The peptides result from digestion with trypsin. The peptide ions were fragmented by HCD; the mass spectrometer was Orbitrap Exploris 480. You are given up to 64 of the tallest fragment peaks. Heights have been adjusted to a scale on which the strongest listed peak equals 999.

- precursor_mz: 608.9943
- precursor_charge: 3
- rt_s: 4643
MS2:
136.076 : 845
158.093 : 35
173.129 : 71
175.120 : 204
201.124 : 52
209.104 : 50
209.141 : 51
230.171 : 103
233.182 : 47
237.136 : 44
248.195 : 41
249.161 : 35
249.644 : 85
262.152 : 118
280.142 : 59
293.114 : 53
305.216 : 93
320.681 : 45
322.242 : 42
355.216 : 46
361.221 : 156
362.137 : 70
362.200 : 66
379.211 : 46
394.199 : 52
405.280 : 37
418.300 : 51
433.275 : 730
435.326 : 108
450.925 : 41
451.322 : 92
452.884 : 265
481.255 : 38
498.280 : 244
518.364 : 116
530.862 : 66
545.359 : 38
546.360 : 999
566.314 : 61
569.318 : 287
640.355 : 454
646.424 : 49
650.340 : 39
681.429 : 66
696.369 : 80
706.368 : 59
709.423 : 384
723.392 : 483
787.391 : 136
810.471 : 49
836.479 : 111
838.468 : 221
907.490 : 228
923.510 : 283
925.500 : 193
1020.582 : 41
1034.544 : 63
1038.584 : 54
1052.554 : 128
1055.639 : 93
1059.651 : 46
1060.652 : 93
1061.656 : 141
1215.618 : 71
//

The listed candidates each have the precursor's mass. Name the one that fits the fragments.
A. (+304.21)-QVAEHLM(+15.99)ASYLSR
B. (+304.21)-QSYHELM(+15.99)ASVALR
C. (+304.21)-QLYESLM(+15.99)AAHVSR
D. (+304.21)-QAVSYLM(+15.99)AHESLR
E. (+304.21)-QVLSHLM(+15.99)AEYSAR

Select C ((+304.21)-QLYESLM(+15.99)AAHVSR). Matching the b and y ions to the spectrum gives 4 for A, 2 for B, 16 for C, 2 for D and 2 for E.

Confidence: near certain
Annotated peaks: b2 (546.360) | Imm-Y (136.076) | b1 (433.275) | y7-CH4SO (723.392) | y6 (640.355) | b3 (709.423) | y5 (569.318) | y9-CH4SO (923.510) | y4 (498.280) | b5-H2O (907.490) | b4 (838.468) | y1 (175.120) | b5 (925.500) | y3 (361.221) | y7 (787.391) | y10-CH4SO (1052.554) | y2 (262.152) | a2 (518.364) | y8-CH4SO (836.479) | intact tag (305.216) | y4++ (249.644) | y11-CH4SO (1215.618) | int(SL-CO) (173.129) | y7-CH4SO++ (362.200) | a3 (681.429) | int(AAH) (280.142) | b6 (1038.584) | int(YE) (293.114) | y7++ (394.199) | int(SL) (201.124) | int(HV-CO) (209.141) | int(AH) (209.104) | a4 (810.471) | int(AAHV) (379.211) | y6++ (320.681) | int(HV) (237.136) | b6-H2O (1020.582) | y4-NH3 (481.255) | a1 (405.280) | y1-NH3 (158.093)